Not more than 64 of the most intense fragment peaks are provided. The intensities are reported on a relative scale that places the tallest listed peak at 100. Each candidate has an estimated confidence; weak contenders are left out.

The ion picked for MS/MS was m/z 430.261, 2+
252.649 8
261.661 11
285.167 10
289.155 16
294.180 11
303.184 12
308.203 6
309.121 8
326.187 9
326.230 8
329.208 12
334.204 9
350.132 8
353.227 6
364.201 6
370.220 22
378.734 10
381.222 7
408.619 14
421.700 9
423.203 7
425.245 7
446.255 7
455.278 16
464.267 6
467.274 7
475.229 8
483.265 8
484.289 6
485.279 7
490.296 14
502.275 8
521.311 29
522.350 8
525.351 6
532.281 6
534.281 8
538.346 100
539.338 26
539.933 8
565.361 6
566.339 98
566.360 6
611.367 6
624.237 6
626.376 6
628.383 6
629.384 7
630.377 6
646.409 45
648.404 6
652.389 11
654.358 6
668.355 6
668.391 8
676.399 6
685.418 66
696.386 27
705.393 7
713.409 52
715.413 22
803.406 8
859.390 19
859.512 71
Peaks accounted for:
538.346 → a5
566.339 → b5
859.512 → prec
685.418 → a6
713.409 → b6
646.409 → y5
696.386 → b6-NH3
370.220 → b3
490.296 → y4
294.180 → y2
467.274 → b4
629.384 → y5-NH3
353.227 → VRP internal
Candidate: NVRPVFK (prob. 0.95)
Elemental formula: C40H66N12O9
Theoretical neutral mass: 858.5076 Da
Source protein: Carbamoyl phosphate synthase large chain (carB, Q9A4D6)
Location: 523-529
Residues whose order the peaks leave open: N1-V2

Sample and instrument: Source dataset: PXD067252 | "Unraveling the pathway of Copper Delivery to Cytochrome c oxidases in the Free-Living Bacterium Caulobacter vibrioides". Sample from Caulobacter vibrioides NA1000. Experimental condition: strain: NA1000; material: whole cells. The peptides result from digestion with trypsin. MS used: timsTOF Pro.